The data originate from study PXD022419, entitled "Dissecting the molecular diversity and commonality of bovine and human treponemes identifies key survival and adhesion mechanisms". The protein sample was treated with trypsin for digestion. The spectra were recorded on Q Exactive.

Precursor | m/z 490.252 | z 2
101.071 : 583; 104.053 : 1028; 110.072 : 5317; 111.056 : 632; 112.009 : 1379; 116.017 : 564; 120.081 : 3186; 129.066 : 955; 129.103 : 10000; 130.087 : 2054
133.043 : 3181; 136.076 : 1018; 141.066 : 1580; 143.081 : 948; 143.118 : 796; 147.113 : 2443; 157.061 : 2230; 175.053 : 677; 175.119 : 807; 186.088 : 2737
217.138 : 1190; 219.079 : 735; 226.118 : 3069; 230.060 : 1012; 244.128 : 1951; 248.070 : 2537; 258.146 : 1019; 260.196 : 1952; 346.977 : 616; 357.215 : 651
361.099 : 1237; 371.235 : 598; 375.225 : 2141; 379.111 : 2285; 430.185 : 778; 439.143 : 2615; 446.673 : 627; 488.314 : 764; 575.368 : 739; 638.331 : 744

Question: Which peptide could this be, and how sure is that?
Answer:
1) C[+57.0215]SMLIDKL - 98%

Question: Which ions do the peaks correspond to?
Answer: 104.053 imm. M, 133.043 a1, 230.060 b2-18, 248.070 b2, 260.196 y2, 357.215 y3-18, 361.099 b3-18, 375.225 y3, 379.111 b3, 488.314 y4